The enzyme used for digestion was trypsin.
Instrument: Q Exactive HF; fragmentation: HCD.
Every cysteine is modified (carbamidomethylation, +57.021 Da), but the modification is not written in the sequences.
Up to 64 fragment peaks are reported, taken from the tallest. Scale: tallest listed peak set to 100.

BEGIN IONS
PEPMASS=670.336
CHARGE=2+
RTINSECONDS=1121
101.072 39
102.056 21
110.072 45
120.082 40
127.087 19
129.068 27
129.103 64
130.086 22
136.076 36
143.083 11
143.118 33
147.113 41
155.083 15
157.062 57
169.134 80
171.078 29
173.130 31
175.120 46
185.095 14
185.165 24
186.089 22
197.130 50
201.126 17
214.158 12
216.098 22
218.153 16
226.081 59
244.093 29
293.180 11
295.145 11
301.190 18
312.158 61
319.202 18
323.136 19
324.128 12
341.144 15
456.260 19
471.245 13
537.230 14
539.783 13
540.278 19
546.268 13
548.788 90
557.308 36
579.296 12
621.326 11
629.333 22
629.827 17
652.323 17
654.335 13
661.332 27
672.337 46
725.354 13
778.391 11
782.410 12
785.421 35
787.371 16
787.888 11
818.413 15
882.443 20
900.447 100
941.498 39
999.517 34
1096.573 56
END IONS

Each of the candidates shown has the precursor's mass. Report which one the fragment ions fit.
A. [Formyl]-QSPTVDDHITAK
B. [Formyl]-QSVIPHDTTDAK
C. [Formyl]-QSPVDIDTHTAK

Option C, [Formyl]-QSPVDIDTHTAK. Counting the matched b and y ions gives 9 for A, 7 for B and 14 for C.

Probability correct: 90%
Ions assigned: 147.113: y1; 218.153: y2; 319.202: y3; 456.260: y4; 557.308: y5; 672.337: y6; 785.421: y7; 900.447: y8; 999.517: y9; 1096.573: y10; 548.788: y10++; 157.062: b1; 244.093: b2; 341.144: b3; 129.103: y1-H2O; 130.086: y1-NH3; 201.126: y2-NH3; 301.190: y3-H2O; 540.278: y5-NH3; 882.443: y8-H2O; 539.783: y10-H2O++; 226.081: b2-H2O; 323.136: b3-H2O; 537.230: b5-H2O; 129.068: a1; 216.098: a2; 661.332: prec-H2O++; 169.134: int(PV-CO); 185.095: int(SP); 197.130: int(PV); 312.158: int(PVD); 101.072: immonium Q; 110.072: immonium H